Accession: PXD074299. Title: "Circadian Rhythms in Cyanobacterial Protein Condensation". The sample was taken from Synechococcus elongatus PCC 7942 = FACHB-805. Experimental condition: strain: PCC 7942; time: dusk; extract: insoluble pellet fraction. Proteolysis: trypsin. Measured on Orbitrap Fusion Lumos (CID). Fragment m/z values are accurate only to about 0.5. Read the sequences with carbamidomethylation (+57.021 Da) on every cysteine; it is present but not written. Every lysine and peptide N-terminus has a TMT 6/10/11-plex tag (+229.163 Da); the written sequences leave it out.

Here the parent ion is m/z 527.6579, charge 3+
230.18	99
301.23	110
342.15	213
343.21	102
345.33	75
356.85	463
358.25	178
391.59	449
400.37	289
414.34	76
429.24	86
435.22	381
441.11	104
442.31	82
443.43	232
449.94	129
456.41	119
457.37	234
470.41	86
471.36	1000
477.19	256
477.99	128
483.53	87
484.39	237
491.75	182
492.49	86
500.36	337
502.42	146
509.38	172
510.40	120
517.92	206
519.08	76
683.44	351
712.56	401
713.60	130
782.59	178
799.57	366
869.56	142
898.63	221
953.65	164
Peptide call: INPEVSPLLTIR
Estimated probability: 99%
Modifications: only the fixed ones
Chemical formula: C69[13C]4H126N17[15N]O20
Theoretical neutral mass: 1579.9500 Da
Error: +1.2 ppm
Matched intensity: 40%
Cleavages seen: 5 of 11
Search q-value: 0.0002
Observed mass: 1579.952 Da
Order not fixed by the main ion series: I1-N2, P3-E4, P7-L8, L9-R12
Matched peaks: 356.85 -> y6^2+ | 712.56 -> y6 | 435.22 -> b6^2+ | 799.57 -> y7 | 683.44 -> b4 | 400.37 -> y7^2+ | 457.37 -> b2 | 898.63 -> y8 | 782.59 -> b5 or y7-NH3 | 502.42 -> y4 | 869.56 -> b6 | 713.60 -> y6 M+1 | 449.94 -> y8^2+